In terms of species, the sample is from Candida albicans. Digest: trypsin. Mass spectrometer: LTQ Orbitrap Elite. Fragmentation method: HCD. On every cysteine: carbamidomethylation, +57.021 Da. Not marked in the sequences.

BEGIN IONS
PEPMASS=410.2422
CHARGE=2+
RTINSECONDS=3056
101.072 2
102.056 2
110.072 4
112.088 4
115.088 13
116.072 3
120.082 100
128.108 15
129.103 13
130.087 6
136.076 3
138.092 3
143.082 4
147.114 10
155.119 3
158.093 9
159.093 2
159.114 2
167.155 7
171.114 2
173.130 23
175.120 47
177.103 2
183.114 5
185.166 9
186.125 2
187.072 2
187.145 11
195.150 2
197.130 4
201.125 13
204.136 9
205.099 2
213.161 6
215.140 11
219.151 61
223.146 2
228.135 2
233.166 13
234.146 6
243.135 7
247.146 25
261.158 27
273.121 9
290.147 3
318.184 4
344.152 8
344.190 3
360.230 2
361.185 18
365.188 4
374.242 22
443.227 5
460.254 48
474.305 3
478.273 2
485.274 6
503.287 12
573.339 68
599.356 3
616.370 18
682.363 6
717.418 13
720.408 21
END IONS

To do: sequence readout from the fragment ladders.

The 2+ precursor at m/z 410.2422 corresponds to a neutral mass of 818.470 Da.

y series read C-terminus first; origin at water plus a proton (19.018):
y1 175.120: +156.102 = R
y2 290.147: +115.027 = D
y3 361.185: +71.038 = A
y4 460.254: +99.069 = V
y5 573.339: +113.085 = L/I
y6 720.408: +147.069 = F
Spacing between the final y ion and MH+: 99.07 = V

We read the b series from the N-terminus, starting from a proton (1.007):
b2 247.146: +246.139 = tentatively F + V, order unknown
b3 360.230: +113.084 = L/I

For the matched peptide, VFIVADR, the calculated mass is 818.465 Da. The steps do not tell L from I, so the letters chosen there are not shown by the ladders.

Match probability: 99%
What each peak is: 112.088 -> imm(R-NH3), 120.082 -> imm(F), 158.093 -> y1-NH3, 171.114 -> int. VA, 175.120 -> y1, 185.166 -> int. IV-CO, 187.072 -> int. AD, 213.161 -> int. IV, 219.151 -> a2, 247.146 -> b2, 273.121 -> y2-NH3, 290.147 -> y2, 360.230 -> b3, 361.185 -> y3, 443.227 -> y4-NH3, 460.254 -> y4, 573.339 -> y5, 720.408 -> y6